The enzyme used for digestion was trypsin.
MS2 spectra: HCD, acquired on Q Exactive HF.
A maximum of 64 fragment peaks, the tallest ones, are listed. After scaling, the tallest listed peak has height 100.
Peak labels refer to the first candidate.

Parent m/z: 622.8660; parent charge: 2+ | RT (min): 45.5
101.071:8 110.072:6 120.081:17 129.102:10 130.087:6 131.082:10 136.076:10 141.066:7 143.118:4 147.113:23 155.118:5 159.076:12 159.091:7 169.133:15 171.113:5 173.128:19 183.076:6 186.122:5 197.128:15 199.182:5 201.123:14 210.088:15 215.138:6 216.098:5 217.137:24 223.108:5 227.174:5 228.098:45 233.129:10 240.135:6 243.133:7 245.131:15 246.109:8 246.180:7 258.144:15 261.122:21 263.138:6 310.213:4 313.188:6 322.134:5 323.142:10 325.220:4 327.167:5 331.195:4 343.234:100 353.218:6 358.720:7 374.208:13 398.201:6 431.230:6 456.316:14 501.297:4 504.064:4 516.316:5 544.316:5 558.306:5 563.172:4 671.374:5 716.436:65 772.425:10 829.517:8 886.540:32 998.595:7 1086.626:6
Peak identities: 147.113 y1 +K, 246.180 y2 +V, 343.234 y3 +P, 456.316 y4 +L, 716.436 y6 +PY, 358.720 y6^2+, 829.517 y7 +L, 886.540 y8 +G, 159.076 b2 +AS, 246.109 b3 +S, 129.102 y1-H2O, 130.087 y1-NH3, 141.066 b2-H2O, 228.098 b3-H2O, 398.201 b5-H2O, 131.082 a2, 143.118 internal-LG-CO, 169.133 internal-PV-CO, 171.113 internal-LG, 173.128 internal-SL-CO, 197.128 internal-PV, 201.123 internal-SL, 233.129 internal-PY-CO, 240.135 internal-SLG-H2O, 258.144 internal-SLG, 261.122 internal-PY, 310.213 internal-LPV, 374.208 internal-LPY, 431.230 internal-GLPY, 136.076 imm. Y
First choice: ASSLGLPYLPVK, 99%
Mods: none | Formula: C59H97N13O16 | Monoisotopic mass: 1243.7176 Da | Bond coverage: 9 of 11 | Order not fixed by the main ion series: A1-S2, P7-Y8